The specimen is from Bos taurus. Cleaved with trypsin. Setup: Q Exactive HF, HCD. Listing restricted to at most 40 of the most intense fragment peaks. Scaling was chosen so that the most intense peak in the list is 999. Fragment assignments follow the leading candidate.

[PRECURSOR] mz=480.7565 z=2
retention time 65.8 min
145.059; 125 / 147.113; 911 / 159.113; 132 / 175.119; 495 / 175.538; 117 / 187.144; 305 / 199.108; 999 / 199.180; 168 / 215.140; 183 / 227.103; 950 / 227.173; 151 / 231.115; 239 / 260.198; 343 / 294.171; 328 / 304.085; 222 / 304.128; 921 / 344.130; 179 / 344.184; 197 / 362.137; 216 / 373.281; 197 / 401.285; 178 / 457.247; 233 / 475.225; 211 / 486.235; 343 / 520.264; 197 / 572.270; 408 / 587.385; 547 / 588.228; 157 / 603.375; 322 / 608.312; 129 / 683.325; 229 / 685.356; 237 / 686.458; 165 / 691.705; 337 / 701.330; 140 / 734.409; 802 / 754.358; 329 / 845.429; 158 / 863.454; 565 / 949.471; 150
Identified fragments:
  147.113 y1 +K
  260.198 y2 +L
  373.281 y3 +L
  603.375 y5 +TE
  734.409 y6 +M
  863.454 y7 +E
  227.103 b2 +PE
  588.228 b5 +MTE
  199.108 a2
  344.130 internal EMT-H2O
  344.184 internal TEL
  362.137 internal EMT
  475.225 internal MTEL
Call: PEMTELLK, probability 99%
Bond coverage: 6 of 7
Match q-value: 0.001
Cleavage: one end was not made by the enzyme
Stretches of unproven order: T4-E5